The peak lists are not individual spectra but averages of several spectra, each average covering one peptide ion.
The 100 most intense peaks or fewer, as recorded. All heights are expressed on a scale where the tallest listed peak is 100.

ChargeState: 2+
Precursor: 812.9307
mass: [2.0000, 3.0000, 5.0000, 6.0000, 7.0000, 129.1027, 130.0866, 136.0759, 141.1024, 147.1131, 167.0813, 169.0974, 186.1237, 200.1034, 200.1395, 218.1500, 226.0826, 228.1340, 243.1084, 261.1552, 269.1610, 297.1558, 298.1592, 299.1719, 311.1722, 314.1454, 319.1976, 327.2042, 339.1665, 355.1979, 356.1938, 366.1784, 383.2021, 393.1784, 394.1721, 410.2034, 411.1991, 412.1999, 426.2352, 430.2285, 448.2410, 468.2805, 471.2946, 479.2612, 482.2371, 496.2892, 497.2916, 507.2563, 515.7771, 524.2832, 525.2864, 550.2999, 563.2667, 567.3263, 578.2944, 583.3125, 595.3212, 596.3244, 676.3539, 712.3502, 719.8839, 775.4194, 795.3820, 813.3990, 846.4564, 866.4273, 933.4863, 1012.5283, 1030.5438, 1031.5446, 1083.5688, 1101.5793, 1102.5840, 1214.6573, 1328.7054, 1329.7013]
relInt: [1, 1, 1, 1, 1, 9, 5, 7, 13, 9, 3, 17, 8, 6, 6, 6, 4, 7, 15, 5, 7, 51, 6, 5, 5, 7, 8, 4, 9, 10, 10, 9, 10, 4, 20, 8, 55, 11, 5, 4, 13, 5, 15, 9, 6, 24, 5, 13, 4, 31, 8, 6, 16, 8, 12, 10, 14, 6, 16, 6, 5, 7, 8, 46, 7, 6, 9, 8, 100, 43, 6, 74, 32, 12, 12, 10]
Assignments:
y1-18	129.1027
y1-17	130.0866
a2	141.1024
y1	147.1131
b2	169.0974
internal AQ	200.1034
y2-18	200.1395
y2	218.1500
internal NI	228.1340
internal QN	243.1084
a3	269.1610
b3	297.1558
b3 M+1	298.1592
internal NIA	299.1719
internal AQN	314.1454
y3	319.1976
internal PSAV	355.1979
internal QNI	356.1938
a4	383.2021
b4-17	394.1721
b4	411.1991
b4 M+1	412.1999
y4-18	430.2285
y4	448.2410
internal PSAVI	468.2805
a5	496.2892
a5 M+1	497.2916
b5-17	507.2563
y10^2	515.7771
b5	524.2832
b5 M+1	525.2864
y5	563.2667
a6	567.3263
b6-17	578.2944
internal PSAVID	583.3125
b6	595.3212
b6 M+1	596.3244
y6	676.3539
y14-18^2	719.8839
y7	775.4194
y8	846.4564
y9	933.4863
y10-18	1012.5283
y10	1030.5438
y10 M+1	1031.5446
y11-18	1083.5688
y11	1101.5793
y11 M+1	1102.5840
y12	1214.6573
y13	1328.7054
y13 M+1	1329.7013
Sequences that fit:
1) PAQNIAPSAVIDETAK, 0.99
Modifications: none; Share of listed intensity explained: 82%; Cleavages seen: 14 of 15

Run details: Taxonomy: Escherichia coli. MS/MS fragmentation: HCD.